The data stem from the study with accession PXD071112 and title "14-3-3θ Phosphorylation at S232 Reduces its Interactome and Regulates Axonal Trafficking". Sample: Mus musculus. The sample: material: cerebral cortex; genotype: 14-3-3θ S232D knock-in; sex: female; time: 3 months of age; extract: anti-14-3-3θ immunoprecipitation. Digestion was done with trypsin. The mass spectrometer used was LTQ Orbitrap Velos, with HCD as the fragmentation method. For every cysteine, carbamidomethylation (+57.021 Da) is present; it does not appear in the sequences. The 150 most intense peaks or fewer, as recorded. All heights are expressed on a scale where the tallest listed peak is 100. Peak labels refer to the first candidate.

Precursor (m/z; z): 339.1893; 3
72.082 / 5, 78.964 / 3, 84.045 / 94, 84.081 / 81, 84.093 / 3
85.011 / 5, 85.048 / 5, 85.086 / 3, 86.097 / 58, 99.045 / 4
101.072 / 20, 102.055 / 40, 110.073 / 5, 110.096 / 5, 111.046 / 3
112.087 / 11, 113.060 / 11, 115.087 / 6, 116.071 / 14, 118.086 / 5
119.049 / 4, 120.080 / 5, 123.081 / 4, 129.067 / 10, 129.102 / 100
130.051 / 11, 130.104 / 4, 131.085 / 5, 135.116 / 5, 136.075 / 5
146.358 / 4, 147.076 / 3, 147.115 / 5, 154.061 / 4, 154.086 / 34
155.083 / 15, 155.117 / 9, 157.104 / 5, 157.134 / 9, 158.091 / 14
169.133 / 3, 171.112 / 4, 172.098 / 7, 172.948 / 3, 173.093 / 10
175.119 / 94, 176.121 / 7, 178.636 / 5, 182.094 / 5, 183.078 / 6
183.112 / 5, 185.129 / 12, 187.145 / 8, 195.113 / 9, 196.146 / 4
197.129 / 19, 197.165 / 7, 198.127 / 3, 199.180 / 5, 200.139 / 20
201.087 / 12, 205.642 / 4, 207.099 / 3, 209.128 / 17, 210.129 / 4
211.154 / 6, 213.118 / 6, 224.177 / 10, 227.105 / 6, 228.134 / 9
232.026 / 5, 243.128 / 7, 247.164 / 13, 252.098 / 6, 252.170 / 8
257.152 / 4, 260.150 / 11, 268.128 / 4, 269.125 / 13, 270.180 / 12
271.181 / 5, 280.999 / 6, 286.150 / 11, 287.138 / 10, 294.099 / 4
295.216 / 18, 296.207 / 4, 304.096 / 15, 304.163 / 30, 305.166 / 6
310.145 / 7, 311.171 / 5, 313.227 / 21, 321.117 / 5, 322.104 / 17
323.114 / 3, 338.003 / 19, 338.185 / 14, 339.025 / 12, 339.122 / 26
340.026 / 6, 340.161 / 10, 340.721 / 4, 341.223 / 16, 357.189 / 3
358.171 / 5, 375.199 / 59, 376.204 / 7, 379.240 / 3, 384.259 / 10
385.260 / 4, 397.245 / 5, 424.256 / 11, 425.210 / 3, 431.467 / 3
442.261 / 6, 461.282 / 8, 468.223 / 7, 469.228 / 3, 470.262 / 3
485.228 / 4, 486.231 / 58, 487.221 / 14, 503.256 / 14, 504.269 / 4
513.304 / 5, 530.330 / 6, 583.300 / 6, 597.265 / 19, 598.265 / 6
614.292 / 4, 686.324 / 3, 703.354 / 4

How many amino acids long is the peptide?
9 residues long.

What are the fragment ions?
175.119 (y1+ +R), 304.163 (y2+ +E), 375.199 (y3+ +A), 503.256 (y4+ +Q), 200.139 (b2+ +AK), 313.227 (b3+ +L), 384.259 (b4+ +A), 513.304 (b5+ +E), 257.152 (b5++), 158.091 (y1-NH3+), 286.150 (y2-H2O+), 287.138 (y2-NH3+), 357.189 (y3-H2O+), 358.171 (y3-NH3+), 486.231 (y4-NH3+), 243.128 (y4-H2O++), 614.292 (y5-H2O+), 183.112 (b2-NH3+), 295.216 (b3-H2O+), 84.045 (immonium E-H2O), 84.081 (immonium K-NH3), 86.097 (immonium L/I), 101.072 (immonium Q), 102.055 (immonium E), 112.087 (immonium R-NH3), 176.121 (y1+ isotope), 305.166 (y2+ isotope), 376.204 (y3+ isotope), 385.260 (b4+ isotope)

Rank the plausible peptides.
- AKLAEQAER [near certain]

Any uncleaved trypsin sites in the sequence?
missed=1; after K2.

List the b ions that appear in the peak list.
b2, b3, b4 and b5.

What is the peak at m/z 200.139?
It is b2+ at m/z 200.139: the first 2 residues (AK), charge 1+.

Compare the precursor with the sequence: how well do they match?
Theory gives m/z 339.1892; the error is then +0.3 ppm.